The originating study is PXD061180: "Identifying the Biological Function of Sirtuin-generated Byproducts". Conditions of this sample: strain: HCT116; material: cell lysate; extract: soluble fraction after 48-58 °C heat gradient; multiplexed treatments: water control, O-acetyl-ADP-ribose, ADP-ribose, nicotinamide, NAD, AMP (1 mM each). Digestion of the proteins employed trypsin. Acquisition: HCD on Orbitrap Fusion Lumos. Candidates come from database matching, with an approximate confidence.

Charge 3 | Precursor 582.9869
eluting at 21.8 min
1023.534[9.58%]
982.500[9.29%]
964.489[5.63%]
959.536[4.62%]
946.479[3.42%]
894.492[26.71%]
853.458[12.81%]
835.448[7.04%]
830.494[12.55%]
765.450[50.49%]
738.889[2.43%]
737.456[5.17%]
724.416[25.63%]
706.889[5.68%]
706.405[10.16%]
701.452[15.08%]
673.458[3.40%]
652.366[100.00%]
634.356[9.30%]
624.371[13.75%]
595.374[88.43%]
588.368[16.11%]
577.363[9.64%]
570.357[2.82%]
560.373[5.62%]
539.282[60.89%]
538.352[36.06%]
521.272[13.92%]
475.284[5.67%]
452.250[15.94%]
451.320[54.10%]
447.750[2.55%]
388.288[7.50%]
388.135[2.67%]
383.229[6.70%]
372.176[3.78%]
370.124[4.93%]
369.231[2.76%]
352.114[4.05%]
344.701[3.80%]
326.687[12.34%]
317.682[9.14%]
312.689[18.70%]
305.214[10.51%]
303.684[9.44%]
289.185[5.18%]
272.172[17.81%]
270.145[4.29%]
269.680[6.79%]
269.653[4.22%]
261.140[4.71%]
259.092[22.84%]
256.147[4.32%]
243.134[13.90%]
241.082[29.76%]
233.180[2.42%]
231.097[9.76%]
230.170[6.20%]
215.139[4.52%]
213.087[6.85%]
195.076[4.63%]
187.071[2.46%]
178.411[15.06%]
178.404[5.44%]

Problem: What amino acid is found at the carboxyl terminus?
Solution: K, lysine.

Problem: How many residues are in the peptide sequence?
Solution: Peptide length = 10 residues.

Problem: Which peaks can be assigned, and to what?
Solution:
  451.320 y1
  538.352 y2
  269.680 y2²⁺
  595.374 y3
  724.416 y4
  853.458 y5
  982.500 y6
  452.250 b1
  539.282 b2
  652.366 b3
  765.450 b4
  894.492 b5
  1023.534 b6
  577.363 y3-H2O
  289.185 y3-H2O²⁺
  706.405 y4-H2O
  835.448 y5-H2O
  964.489 y6-H2O
  475.284 b2-CH4SO
  521.272 b2-H2O
  588.368 b3-CH4SO
  634.356 b3-H2O
  701.452 b4-CH4SO
  830.494 b5-CH4SO
  959.536 b6-CH4SO
  624.371 a3
  737.456 a4
  187.071 int(EG)
  215.139 int(IE-CO)
  231.097 int(EE-CO)
  241.082 int(EE-H2O)
  243.134 int(IE)
  259.092 int(EE)
  370.124 int(EEE-H2O)
  372.176 int(IEE)
  388.135 int(EEE)
  305.214 intact tag

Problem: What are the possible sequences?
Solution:
1) (tmtpro)-M(ox)SLIEEEGSK(tmtpro) (very strong)

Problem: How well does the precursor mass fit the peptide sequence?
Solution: The m/z should be 582.9862 in theory, so the error is +1.3 ppm.

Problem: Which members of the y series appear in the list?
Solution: y1, y2, y3, y4, y5 and y6.